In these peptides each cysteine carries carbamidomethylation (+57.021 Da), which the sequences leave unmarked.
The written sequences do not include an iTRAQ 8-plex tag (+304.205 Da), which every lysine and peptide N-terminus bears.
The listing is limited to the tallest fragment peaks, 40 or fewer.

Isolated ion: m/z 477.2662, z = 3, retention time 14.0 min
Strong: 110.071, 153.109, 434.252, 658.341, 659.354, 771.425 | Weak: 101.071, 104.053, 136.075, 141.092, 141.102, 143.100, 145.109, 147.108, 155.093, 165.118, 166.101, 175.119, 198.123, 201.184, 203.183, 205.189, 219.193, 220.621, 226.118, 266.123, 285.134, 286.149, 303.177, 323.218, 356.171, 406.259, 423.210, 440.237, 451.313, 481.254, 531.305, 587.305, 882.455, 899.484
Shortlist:
  EPQLAFHQR [near certain]
PTMs: only the fixed ones; Theoretical neutral mass: 1428.7781 Da; Explained intensity: 69%; Bonds covered: 8 of 8; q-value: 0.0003; Neutral mass: 1428.777 Da; Order not shown by the fragments: none
Ion assignments: 101.071 -> Imm-Q, 110.071 -> Imm-H, 175.119 -> y1, 198.123 -> internal PQ-CO, 220.621 -> y3²⁺, 226.118 -> internal PQ, 266.123 -> internal HQ, 285.134 -> internal FH, 286.149 -> y2-NH3, 303.177 -> y2, 356.171 -> internal AFH, 406.259 -> a1, 423.210 -> y3-NH3, 434.252 -> b1, 440.237 -> y3, 531.305 -> b2, 587.305 -> y4, 658.341 -> y5, 771.425 -> y6, 882.455 -> y7-NH3, 899.484 -> y7

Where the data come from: Digestion: trypsin. The mass spectrometer was Q Exactive.